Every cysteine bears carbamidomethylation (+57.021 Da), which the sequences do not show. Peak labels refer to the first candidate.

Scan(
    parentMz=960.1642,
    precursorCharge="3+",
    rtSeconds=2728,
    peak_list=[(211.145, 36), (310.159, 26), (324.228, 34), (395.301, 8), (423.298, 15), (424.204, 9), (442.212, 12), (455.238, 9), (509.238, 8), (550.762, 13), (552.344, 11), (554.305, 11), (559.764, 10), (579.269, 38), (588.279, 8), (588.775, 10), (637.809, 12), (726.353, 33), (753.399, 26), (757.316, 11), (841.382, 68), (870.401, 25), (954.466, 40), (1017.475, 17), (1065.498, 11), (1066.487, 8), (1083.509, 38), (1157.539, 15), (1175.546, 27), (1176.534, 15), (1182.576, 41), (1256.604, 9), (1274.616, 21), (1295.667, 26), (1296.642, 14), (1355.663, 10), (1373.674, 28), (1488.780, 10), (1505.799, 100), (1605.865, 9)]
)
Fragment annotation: none made
Sequences that fit: no peptide assigned
Measured neutral mass: 2877.471 Da

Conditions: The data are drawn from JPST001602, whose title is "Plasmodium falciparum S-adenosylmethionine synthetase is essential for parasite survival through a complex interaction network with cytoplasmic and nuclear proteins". Sample details: organism: Plasmodium falciparum; strain: NF54; extract: streptavidin pull-down of biotinylated proteins; method: nanoLC-MS/MS Orbitrap Exploris 480 DDA positive mode. Protease: trypsin. Peptides were fragmented with HCD.